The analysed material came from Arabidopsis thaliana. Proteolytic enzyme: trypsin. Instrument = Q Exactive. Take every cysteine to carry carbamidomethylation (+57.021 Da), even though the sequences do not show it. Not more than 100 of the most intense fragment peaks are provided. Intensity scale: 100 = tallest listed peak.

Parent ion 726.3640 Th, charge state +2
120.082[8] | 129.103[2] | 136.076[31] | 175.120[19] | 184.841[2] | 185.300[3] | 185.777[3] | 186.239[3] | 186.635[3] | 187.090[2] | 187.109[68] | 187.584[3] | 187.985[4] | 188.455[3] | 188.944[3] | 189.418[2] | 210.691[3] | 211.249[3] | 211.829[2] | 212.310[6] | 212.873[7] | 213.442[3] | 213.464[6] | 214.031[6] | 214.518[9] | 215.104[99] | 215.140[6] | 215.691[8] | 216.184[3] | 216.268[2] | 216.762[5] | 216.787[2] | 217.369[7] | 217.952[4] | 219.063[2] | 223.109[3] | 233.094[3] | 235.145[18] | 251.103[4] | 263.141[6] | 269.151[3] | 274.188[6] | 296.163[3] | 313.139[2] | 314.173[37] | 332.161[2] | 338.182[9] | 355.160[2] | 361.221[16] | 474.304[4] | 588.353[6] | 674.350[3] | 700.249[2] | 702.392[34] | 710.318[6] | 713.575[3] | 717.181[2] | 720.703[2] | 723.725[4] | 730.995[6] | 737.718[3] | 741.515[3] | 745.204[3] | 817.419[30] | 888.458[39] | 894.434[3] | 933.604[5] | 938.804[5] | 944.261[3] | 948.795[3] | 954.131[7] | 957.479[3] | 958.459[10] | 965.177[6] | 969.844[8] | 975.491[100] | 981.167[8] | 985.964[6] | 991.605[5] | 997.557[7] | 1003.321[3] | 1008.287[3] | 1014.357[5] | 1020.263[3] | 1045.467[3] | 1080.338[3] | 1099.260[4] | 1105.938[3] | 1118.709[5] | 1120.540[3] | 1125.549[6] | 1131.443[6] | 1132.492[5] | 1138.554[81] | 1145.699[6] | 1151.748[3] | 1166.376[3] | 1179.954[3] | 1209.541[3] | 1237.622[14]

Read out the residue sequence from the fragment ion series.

The neutral mass of the precursor (m/z 726.3640, 2+) is 1450.713 Da.

For the y series, read from the C-terminus and start from water plus a proton (19.018):
y1 175.120: +156.102 = R
y2 274.188: +99.068 = V
y3 361.221: +87.033 = S
y4 474.304: +113.083 = L/I
y5 588.353: +114.049 = N
y6 702.392: +114.039 = N
y7 817.419: +115.027 = D
y8 888.458: +71.039 = A
y9 975.491: +87.033 = S
y10 1138.554: +163.063 = Y
y11 1237.622: +99.068 = V
Spacing between the final y ion and MH+: 214.10 = perhaps D + V (order unknown)

b ladder (N-terminus first), start = proton (1.007):
b2 215.104: +214.097 = perhaps D + V (order unknown)
b3 314.173: +99.069 = V

These steps get as far as <214.097>VYSADNNLSVR, leaving the gaps open. Any L could be I.

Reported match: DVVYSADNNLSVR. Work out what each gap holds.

214.097 = DV (calculated 214.095)
The peptide's calculated mass is 1450.705 Da.

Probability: 99%
Assigned peaks:
  175.12 y1
  274.19 y2
  361.22 y3
  474.30 y4
  588.35 y5
  702.39 y6
  817.42 y7
  888.46 y8
  975.49 y9
  1138.55 y10
  1237.62 y11
  215.10 b2
  314.17 b3
  957.48 y9-H2O
  958.46 y9-NH3
  1120.54 y10-H2O
  296.16 b3-H2O
  187.11 a2
  223.11 internal YS-CO
  233.09 internal YS-H2O
  235.15 internal VY-CO
  251.10 internal YS
  263.14 internal VY
  136.08 immonium Y